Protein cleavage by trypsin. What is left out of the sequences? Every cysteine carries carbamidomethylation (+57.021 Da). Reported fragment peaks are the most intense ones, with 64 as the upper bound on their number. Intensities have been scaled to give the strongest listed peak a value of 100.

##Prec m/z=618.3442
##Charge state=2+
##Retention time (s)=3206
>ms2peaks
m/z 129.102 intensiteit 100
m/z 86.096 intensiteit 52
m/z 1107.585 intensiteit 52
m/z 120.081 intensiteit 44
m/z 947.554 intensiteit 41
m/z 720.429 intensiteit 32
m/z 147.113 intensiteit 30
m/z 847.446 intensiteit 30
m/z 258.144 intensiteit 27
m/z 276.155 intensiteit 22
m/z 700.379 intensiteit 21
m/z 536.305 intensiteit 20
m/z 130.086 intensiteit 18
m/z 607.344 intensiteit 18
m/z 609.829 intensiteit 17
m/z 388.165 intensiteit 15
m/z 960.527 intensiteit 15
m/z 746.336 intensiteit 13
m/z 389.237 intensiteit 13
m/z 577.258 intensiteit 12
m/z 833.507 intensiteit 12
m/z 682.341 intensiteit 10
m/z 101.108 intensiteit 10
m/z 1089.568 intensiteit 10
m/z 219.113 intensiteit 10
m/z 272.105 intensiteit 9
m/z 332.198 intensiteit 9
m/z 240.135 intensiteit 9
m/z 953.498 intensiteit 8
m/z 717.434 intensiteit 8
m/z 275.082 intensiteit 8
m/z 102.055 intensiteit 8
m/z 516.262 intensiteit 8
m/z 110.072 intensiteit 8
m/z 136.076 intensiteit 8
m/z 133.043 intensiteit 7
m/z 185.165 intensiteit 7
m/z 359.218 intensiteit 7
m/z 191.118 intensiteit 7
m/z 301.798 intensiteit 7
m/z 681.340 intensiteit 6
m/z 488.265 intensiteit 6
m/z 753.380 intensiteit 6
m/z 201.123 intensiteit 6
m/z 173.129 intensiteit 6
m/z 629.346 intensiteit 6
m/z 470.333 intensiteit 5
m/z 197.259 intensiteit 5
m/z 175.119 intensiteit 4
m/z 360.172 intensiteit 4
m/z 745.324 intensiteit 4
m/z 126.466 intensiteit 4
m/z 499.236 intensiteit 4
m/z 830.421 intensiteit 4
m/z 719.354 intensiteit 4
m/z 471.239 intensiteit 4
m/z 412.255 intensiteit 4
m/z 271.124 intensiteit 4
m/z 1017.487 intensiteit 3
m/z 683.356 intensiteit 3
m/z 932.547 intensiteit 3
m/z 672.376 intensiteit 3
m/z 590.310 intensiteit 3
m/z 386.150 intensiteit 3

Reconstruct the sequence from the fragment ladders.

The precursor m/z of 618.3442 at charge 2+ translates to a neutral mass of 1234.674 Da.

From a start of water plus a proton (19.018), the y ions read from the C-terminal end:
y1 147.113: +128.095 = K
y2 276.155: +129.042 = E
y3 389.237: +113.082 = L/I
y4 536.305: +147.068 = F
y5 607.344: +71.039 = A
y6 720.429: +113.085 = L/I
y7 833.507: +113.078 = L/I
y8 947.554: +114.047 = N
y9 1107.585: +160.031 = C(+57.02)
Step from the final y ion to the whole peptide (MH+): 128.10 = K

Start at 1.007 (a proton) and follow the b series from the N-terminus:
b? 516.262: +515.255 = unidentified residues
b? 629.346: +113.084 = L/I
b? 700.379: +71.033 = A
b? 847.446: +147.067 = F
b? 960.527: +113.081 = L/I
b? 1089.568: +129.041 = E
MH+ minus water minus the last b ion: 128.10 = K

The sequence assigned to this spectrum is KCNILAFLEK, and its computed mass is 1234.674 Da. These steps cannot tell L from I.

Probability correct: 99%
Explained peaks:
imm L/I	86.096
a1	101.108
imm E	102.055
imm F	120.081
y1-H2O	129.102
y1-NH3	130.086
imm C(cam)	133.043
y1	147.113
internal AF-CO	191.118
internal AF	219.113
y2-H2O	258.144
b2-H2O	271.124
b2-NH3	272.105
internal CN	275.082
y2	276.155
internal LAF	332.198
b3-NH3	386.150
internal CNI	388.165
y3	389.237
internal NILA	412.255
a4	488.265
b4-NH3	499.236
b4	516.262
y4	536.305
y5-NH3	590.310
y5	607.344
precursor-NH3²⁺	609.829
b5	629.346
b6-NH3	683.356
b6	700.379
y6	720.429
b7-NH3	830.421
y7	833.507
b7	847.446
y8	947.554
b8	960.527
b9	1089.568
y9	1107.585